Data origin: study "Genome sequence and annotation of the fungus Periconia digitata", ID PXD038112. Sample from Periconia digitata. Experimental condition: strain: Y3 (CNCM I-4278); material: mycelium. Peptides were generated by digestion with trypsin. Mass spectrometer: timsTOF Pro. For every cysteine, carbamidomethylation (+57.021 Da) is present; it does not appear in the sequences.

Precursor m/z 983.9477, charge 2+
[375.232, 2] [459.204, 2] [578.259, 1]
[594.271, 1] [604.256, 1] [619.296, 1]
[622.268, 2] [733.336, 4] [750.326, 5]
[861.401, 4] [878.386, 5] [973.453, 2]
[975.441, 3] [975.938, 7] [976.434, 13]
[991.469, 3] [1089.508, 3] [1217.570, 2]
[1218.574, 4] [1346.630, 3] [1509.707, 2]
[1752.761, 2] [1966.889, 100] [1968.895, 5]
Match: TLDEYQQLDQNDESLR 0.99
PTMs: none
Elemental formula: C81H127N23O34
Monoisotopic mass: 1965.8916 Da
Precursor mass error: -5.5 ppm
Taxon: Periconia digitata
Neutral mass: 1965.881 Da
Stretches of unproven order: T1-L2, D3-E4, D12-E13, S14-R16
Matched peaks: 375.232 y3; 459.204 b4; 594.271 a5; 604.256 b5-H2O; 619.296 y5; 622.268 b5; 733.336 y6; 750.326 b6; 861.401 y7; 878.386 b7; 973.453 b8-H2O; 975.441 parent-NH3^2+; 976.434 y8; 991.469 b8; 1089.508 y9; 1217.570 y10; 1752.761 y14; 1966.889 parent